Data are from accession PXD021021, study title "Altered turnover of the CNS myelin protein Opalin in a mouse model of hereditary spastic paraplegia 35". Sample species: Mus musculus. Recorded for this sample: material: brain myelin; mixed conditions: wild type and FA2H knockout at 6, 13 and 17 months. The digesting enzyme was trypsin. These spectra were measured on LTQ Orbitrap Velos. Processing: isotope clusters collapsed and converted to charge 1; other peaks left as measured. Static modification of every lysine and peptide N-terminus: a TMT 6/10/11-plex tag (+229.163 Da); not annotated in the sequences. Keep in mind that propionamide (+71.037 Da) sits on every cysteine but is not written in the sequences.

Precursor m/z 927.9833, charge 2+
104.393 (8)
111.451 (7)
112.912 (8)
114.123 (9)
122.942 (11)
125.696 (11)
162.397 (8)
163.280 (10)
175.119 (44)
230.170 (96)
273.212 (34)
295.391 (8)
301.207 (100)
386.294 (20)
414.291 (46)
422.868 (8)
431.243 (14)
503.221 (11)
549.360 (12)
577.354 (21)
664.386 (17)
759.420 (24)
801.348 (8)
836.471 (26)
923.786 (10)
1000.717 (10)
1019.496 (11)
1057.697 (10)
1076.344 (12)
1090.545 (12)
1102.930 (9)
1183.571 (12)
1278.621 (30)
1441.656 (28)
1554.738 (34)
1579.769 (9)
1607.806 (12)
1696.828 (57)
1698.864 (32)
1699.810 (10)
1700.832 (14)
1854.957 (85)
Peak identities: {"175.12": "y1", "431.24": "y5", "759.42": "y8", "1019.50": "y10", "1090.55": "y11", "1278.62": "y13", "1441.66": "y14", "1554.74": "y15", "301.21": "b1", "414.29": "b2", "577.35": "b3", "664.39": "b4", "836.47": "b6", "1183.57": "b9", "273.21": "a1", "386.29": "a2", "549.36": "a3", "1854.96": "parent", "230.17": "whole tag"}
Proposed peptide: ALYSTAMESIQGGAAR
Conf.: 99%
Other candidates: none in contention
Modifications: only the fixed ones
Mass error: +0.7 ppm
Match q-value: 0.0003
From protein: Phosphatidylinositol 4-phosphate 5-kinase type-1 gamma (Pip5k1c, O70161)
Location: 352-367
Residues whose order the peaks leave open: M7-E8, I10-Q11, G12-A15